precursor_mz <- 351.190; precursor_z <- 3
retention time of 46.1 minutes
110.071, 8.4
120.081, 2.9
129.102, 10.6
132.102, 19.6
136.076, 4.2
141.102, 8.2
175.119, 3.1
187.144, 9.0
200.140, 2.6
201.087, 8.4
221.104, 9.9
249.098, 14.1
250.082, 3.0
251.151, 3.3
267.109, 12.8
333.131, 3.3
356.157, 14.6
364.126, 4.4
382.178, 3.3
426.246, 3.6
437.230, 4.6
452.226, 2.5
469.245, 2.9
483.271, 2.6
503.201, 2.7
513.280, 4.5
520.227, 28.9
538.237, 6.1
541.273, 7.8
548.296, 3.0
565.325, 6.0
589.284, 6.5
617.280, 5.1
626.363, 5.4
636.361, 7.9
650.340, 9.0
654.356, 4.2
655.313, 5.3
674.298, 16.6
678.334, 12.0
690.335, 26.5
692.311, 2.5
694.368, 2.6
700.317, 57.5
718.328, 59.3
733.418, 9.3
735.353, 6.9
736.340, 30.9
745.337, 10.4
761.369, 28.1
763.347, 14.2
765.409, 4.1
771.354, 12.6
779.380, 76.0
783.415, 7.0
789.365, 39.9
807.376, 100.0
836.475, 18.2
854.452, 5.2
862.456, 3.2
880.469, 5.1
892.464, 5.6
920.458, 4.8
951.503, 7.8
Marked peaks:
132.102 y1
267.109 b2
538.237 b4
736.340 b6
807.376 b7
920.458 b8
249.098 b2-H2O
364.126 b3-H2O
520.227 b4-H2O
617.280 b5-H2O
718.328 b6-H2O
789.365 b7-H2O
779.380 a7
892.464 a8
426.246 internal RPTA
110.071 imm. H
Call: EHDRPTALI
Certainty: firm, 99%
Modified residues: none | Monoisotopic mass: 1050.5458 Da | Organism: Homo sapiens

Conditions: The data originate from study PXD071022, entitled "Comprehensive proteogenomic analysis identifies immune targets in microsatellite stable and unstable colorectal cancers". Taxonomy: Homo sapiens. Sample details: material: primary tumor tissue (colon); clinical group: colorectal adenocarcinoma; extract: HLA class I peptides (W6/32 immunoprecipitation). The peptides were analyzed without enzymatic digestion. Instrument for these spectra: Orbitrap Ascend.